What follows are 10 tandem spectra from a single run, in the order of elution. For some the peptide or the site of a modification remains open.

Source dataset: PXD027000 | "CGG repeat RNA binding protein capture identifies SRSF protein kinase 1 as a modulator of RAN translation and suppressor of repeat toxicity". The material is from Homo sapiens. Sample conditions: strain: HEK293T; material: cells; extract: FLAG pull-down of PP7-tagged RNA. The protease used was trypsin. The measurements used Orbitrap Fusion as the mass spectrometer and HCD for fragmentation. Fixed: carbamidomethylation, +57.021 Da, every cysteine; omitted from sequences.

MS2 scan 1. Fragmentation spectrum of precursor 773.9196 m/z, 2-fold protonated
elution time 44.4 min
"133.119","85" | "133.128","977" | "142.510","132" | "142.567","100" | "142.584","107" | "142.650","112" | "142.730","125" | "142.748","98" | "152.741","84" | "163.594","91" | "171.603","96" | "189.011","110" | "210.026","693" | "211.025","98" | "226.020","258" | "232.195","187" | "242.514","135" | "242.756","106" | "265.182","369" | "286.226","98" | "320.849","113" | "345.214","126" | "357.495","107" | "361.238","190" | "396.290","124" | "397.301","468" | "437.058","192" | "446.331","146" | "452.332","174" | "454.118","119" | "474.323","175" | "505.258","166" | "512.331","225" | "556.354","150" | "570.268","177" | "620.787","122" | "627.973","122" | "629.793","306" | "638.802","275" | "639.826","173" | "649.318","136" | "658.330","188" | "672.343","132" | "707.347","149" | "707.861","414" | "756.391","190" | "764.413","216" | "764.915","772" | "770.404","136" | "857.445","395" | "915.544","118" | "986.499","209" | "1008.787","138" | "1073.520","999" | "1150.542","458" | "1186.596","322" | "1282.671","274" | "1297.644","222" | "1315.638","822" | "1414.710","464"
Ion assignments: 265.182 [y3 +GGK(+4.03)], 397.301 [y4 +K(+4.03)], 512.331 [y5 +D], 770.404 [y7 +EE], 857.445 [y8 +S], 986.499 [y9 +E], 1073.520 [y10 +S], 1186.596 [y11 +L], 1315.638 [y12 +E], 658.330 [y12(2+)], 1414.710 [y13 +V], 707.861 [y13(2+)], 232.195 [b2 +K(+4.03)V], 361.238 [b3 +E], 474.323 [b4 +L], 1150.542 [b10], 1282.671 [b11 +K(+4.03)], 133.128 [y1-H2O], 1297.644 [y12-H2O], 649.318 [y12-H2O(2+)], 446.331 [a4], 764.915 [prec-H2O(2+)]
Ranked matches:
1) K(+4.03)VELSESEEDK(+4.03)GGK(+4.03) - high
Modified residues: a SILAC label on K1, a SILAC label on K11 and a SILAC label on K14
Explained intensity: 59%
Backbone bonds with an ion: 10 of 13
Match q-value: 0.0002
Protein: Serine/arginine repetitive matrix protein 1 (SRRM1, Q8IYB3)

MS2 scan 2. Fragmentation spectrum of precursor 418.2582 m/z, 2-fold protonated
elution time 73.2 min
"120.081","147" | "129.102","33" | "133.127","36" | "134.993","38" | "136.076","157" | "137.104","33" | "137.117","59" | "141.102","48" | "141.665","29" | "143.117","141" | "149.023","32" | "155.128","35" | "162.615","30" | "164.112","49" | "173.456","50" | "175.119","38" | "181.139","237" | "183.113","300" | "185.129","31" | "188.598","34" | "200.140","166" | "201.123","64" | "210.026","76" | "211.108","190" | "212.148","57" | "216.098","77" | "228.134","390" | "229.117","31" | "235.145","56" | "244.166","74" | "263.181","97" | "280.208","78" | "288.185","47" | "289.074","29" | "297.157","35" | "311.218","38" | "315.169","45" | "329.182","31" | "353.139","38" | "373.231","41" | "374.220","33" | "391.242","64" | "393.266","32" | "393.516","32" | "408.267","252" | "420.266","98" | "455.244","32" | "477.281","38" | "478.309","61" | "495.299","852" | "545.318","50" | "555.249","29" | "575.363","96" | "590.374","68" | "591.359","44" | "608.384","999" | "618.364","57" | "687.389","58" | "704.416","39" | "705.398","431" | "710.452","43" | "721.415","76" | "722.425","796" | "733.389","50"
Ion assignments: 181.139 [y1 +R(+6.02)], 280.208 [y2 +V], 408.267 [y3 +Q], 495.299 [y4 +S], 608.384 [y5 +L], 722.425 [y6 +N], 228.134 [b2 +LN], 164.112 [y1-NH3], 263.181 [y2-NH3], 391.242 [y3-NH3], 590.374 [y5-H2O], 591.359 [y5-NH3], 704.416 [y6-H2O], 705.398 [y6-NH3], 211.108 [b2-NH3], 200.140 [a2], 183.113 [internal LS-H2O], 201.123 [internal LS], 216.098 [internal SQ], 297.157 [internal NLS-H2O], 315.169 [internal NLS], 329.182 [internal LSQ]
Ranked matches:
1) LNLSQVR(+6.02) - high
Modified residues: a heavy SILAC label on R7
Explained intensity: 70%
Backbone bonds with an ion: 6 of 6
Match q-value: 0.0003
Protein: ATP-dependent RNA helicase DDX1 (DDX1, Q92499)

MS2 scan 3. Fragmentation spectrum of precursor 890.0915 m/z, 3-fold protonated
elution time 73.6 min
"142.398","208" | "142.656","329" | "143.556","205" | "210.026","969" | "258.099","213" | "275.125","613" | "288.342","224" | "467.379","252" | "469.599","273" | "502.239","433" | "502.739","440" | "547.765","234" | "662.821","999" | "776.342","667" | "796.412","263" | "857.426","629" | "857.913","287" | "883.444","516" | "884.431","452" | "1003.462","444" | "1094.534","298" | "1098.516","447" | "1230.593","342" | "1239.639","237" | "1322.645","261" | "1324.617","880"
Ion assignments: 796.412 [y6], 883.444 [y7 +S], 1098.516 [y9 +SQ], 1324.617 [y11 +PE], 662.821 [y11(2+)], 275.125 [b2 +HH], 776.342 [b7], 1003.462 [b9 +IN], 502.239 [b9(2+)], 1230.593 [b11 +LN], 502.739 [b9(2+) iso1]
Ranked matches:
1) HHNQSTAINLNNPESQSMHLETR(+10.01) - fairly high
Modified residues: a heavy SILAC label on R23
Explained intensity: 54%
Backbone bonds with an ion: 8 of 22
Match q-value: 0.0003
Protein: Eukaryotic translation initiation factor 3 subunit A (EIF3A, Q14152)

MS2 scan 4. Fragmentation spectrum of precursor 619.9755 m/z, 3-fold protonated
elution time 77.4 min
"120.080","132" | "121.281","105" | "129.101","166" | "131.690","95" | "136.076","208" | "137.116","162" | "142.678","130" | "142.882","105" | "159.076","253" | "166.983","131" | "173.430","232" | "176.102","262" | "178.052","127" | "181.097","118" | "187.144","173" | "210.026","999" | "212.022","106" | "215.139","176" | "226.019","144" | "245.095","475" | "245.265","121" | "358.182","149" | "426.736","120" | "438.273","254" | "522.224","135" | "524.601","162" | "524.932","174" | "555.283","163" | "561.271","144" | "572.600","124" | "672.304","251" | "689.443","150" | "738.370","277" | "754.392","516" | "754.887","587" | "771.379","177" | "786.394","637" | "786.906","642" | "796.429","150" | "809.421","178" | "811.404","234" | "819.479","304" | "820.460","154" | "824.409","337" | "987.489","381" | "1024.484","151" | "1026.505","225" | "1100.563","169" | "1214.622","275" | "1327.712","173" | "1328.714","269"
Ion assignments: 824.409 [y7], 987.489 [y8 +Y], 1100.563 [y9 +L], 1214.622 [y10 +N], 1327.712 [y11 +I], 786.394 [y13(2+) +PM(+15.99)], 524.601 [y13(3+)], 159.076 [b2 +TG], 137.116 [y1-H2O], 754.392 [y13-CH4SO(2+)], 358.182 [internal PM(+15.99)I], 136.076 [imm(Y)], 524.932 [y13(3+) iso1], 1328.714 [y11 iso1]
Ranked matches:
1) TGQPM(+15.99)INLYTDR(+10.01)ETGK(+8.01) - fairly high
Modified residues: oxidation on M5, a heavy SILAC label on R12 and a heavy SILAC label on K16
Explained intensity: 32%
Backbone bonds with an ion: 7 of 15
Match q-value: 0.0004
Protein: RNA-binding protein FUS (FUS, P35637)

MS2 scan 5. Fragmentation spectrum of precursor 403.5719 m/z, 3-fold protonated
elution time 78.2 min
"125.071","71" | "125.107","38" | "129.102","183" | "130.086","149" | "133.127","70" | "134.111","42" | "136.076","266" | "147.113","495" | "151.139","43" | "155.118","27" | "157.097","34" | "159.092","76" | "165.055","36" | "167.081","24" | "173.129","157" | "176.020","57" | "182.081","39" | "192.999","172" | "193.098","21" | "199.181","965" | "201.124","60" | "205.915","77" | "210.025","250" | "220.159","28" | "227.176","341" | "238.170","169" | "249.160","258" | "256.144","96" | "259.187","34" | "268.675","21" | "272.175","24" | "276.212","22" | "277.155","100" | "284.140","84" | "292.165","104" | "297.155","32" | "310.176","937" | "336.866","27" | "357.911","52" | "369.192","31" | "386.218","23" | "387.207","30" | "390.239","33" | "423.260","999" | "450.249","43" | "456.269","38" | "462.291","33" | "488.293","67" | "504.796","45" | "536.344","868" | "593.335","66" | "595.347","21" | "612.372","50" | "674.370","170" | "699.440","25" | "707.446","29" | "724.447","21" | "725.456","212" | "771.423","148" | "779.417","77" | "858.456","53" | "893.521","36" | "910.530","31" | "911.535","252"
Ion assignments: 151.139 [y1 +K(+4.03)], 238.170 [y2 +S], 450.249 [y4 +PD], 612.372 [y5 +R(+6.02)], 725.456 [y6 +I], 911.535 [y7 +W], 456.269 [y7(2+)], 504.796 [y8(2+) +P], 336.866 [y8(3+)], 201.124 [b2 +LS], 133.127 [y1-H2O], 134.111 [y1-NH3], 220.159 [y2-H2O], 595.347 [y5-NH3], 707.446 [y6-H2O], 893.521 [y7-H2O], 173.129 [a2], 159.092 [imm(W)]
Ranked matches:
1) LSPWIR(+6.02)PDSK(+4.03) - fairly high
Modified residues: a heavy SILAC label on R6 and a SILAC label on K10
Explained intensity: 15%
Backbone bonds with an ion: 7 of 9
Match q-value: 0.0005
Protein: Protein arginine N-methyltransferase 5 (PRMT5, O14744)

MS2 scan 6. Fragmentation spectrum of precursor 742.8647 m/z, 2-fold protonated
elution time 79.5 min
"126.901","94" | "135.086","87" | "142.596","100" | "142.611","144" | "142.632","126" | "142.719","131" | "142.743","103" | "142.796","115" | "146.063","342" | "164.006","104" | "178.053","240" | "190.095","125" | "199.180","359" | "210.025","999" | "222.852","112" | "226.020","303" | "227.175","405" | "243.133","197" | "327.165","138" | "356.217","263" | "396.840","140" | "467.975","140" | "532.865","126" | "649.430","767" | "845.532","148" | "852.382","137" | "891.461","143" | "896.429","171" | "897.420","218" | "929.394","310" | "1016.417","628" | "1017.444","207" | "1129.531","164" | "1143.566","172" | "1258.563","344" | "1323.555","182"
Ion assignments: 929.394 [y9], 1016.417 [y10 +S], 1129.531 [y11 +L], 1258.563 [y12 +E], 227.175 [b2 +IL], 356.217 [b3 +E], 199.180 [a2]
Ranked matches:
1) ILELSGSSSEDSEK(+4.03) - medium

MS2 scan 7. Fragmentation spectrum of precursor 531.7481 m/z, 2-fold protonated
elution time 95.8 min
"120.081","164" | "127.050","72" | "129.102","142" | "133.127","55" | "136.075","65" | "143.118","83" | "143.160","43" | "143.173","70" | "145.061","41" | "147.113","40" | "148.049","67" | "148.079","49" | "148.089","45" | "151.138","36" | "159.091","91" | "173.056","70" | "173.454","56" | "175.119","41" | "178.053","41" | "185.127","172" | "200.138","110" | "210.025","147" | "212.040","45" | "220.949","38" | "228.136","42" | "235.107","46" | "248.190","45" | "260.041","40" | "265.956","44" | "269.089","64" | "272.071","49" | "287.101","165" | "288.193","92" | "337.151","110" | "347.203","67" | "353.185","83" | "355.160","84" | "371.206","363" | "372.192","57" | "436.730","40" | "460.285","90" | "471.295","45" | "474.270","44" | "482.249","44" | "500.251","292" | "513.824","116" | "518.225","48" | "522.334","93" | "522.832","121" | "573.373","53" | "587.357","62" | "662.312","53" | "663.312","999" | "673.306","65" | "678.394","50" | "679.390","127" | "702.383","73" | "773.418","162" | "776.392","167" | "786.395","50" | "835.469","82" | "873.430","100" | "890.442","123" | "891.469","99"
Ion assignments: 185.127 [y1 +R(+10.01)], 371.206 [y2 +W], 500.251 [y3 +E], 663.312 [y4 +Y], 776.392 [y5 +I], 890.442 [y6 +N], 173.056 [b2 +GD], 287.101 [b3 +N], 269.089 [b3-H2O], 145.061 [a2], 200.138 [internal NI-CO], 228.136 [internal NI], 136.075 [imm(Y)], 159.091 [imm(W)]
Ranked matches:
1) GDNIYEWR(+10.01) - high
Modified residues: a heavy SILAC label on R8
Explained intensity: 44%
Backbone bonds with an ion: 6 of 7
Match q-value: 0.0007

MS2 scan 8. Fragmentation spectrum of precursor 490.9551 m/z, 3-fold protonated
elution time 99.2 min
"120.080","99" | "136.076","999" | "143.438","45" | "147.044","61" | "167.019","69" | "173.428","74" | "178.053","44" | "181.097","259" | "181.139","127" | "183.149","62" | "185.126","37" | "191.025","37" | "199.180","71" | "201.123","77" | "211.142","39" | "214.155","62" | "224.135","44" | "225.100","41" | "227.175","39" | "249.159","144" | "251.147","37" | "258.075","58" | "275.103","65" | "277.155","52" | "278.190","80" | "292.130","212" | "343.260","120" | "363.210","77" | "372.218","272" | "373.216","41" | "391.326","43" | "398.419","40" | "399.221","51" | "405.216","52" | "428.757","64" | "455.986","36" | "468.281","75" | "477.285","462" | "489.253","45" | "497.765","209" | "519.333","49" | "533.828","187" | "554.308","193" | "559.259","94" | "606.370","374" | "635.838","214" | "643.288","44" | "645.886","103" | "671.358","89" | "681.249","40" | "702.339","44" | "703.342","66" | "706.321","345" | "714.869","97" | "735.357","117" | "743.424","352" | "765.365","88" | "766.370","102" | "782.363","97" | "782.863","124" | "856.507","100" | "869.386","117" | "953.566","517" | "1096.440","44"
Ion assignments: 181.139 [y1 +R(+6.02)], 278.190 [y2 +P], 519.333 [y4 +QI], 606.370 [y5 +S], 743.424 [y6 +H], 372.218 [y6(2+)], 856.507 [y7 +L], 428.757 [y7(2+)], 953.566 [y8 +P], 477.285 [y8(2+)], 533.828 [y9(2+) +L], 292.130 [b2 +YQ], 405.216 [b3 +I], 363.210 [y6-H2O(2+)], 468.281 [y8-H2O(2+)], 645.886 [y11-NH3(2+)], 275.103 [b2-NH3], 183.149 [internal LP-CO], 199.180 [internal IL-CO], 211.142 [internal LP], 225.100 [internal HS], 227.175 [internal IL], 136.076 [imm(Y)]
Ranked matches:
1) YQILPLHSQIPR(+6.02) - high
Modified residues: a heavy SILAC label on R12
Explained intensity: 54%
Backbone bonds with an ion: 9 of 11
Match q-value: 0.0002
Protein: ATP-dependent RNA helicase A (DHX9, Q08211)

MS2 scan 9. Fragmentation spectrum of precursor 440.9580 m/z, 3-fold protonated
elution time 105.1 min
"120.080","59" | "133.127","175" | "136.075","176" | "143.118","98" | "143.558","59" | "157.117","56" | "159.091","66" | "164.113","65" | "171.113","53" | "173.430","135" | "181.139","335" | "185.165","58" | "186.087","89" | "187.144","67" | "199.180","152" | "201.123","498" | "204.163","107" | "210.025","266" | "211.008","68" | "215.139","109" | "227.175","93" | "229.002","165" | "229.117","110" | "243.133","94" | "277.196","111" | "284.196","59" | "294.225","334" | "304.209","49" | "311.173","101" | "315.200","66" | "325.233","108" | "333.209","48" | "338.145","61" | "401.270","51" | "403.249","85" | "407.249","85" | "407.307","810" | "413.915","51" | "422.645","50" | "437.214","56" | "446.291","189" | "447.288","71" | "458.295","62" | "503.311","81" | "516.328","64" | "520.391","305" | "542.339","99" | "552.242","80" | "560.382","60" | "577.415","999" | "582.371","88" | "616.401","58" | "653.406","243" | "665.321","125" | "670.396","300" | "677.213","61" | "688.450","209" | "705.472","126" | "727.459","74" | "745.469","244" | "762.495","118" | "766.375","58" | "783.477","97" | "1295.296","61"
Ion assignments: 181.139 [y1 +R(+6.02)], 294.225 [y2 +L], 407.307 [y3 +L], 520.391 [y4 +L], 577.415 [y5 +G], 705.472 [y6 +Q], 762.495 [y7 +G], 204.163 [b2 +AK(+4.03)], 333.209 [b3 +E], 446.291 [b4 +L], 616.401 [b6 +LG], 164.113 [y1-NH3], 277.196 [y2-NH3], 560.382 [y5-NH3], 688.450 [y6-NH3], 745.469 [y7-NH3], 315.200 [b3-H2O], 215.139 [b4-NH3(2+)], 542.339 [b5-NH3], 783.477 [b8-H2O], 143.118 [internal LG-CO], 171.113 [internal LG], 186.087 [internal GQ], 199.180 [internal LL-CO], 227.175 [internal LL], 243.133 [internal EL], 284.196 [internal LLG]
Ranked matches:
1) AK(+4.03)ELLGQGLLLR(+6.02) - high
Modified residues: a SILAC label on K2 and a heavy SILAC label on R12
Explained intensity: 56%
Backbone bonds with an ion: 10 of 11
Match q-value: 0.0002

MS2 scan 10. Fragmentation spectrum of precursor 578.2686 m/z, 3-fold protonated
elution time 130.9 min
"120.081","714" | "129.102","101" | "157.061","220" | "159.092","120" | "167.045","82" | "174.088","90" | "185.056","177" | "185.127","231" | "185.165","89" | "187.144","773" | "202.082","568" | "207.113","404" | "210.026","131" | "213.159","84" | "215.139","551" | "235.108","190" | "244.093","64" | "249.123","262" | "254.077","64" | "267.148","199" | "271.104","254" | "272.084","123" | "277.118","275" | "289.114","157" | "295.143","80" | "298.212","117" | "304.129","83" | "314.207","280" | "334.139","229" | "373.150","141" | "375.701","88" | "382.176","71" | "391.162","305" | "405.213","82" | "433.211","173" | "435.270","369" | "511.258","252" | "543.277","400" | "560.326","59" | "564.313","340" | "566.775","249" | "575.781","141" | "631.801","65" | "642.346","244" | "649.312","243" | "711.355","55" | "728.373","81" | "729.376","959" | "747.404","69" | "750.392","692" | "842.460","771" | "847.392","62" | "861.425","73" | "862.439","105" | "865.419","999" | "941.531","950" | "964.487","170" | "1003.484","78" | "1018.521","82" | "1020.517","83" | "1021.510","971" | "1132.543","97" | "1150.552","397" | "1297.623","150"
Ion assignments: 185.127 [y1 +R(+10.01)], 298.212 [y2 +I], 435.270 [y3 +H], 564.313 [y4 +E], 750.392 [y5 +W], 375.701 [y5(2+)], 865.419 [y6 +D], 433.211 [y6(2+)], 964.487 [y7 +V], 1021.510 [y8 +G], 511.258 [y8(2+)], 1150.552 [y9 +E], 575.781 [y9(2+)], 1297.623 [y10 +F], 649.312 [y10(2+)], 202.082 [b2 +SN], 289.114 [b3 +S], 1132.543 [y9-H2O], 566.775 [y9-H2O(2+)], 185.056 [b2-NH3], 271.104 [b3-H2O], 272.084 [b3-NH3], 174.088 [a2], 207.113 [internal SF-CO], 235.108 [internal SF], 249.123 [internal FE-CO], 267.148 [internal FF-CO], 277.118 [internal FE], 295.143 [internal FF], 334.139 [internal FEG], 382.176 [internal SFF], 120.081 [imm(F)], 159.092 [imm(W)]
Ranked matches:
1) SNSFFEGVDWEHIR(+10.01) - high
Modified residues: a heavy SILAC label on R14
Explained intensity: 57%
Backbone bonds with an ion: 12 of 13
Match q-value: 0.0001
Protein: Serine/threonine-protein kinase 38 (STK38, Q15208)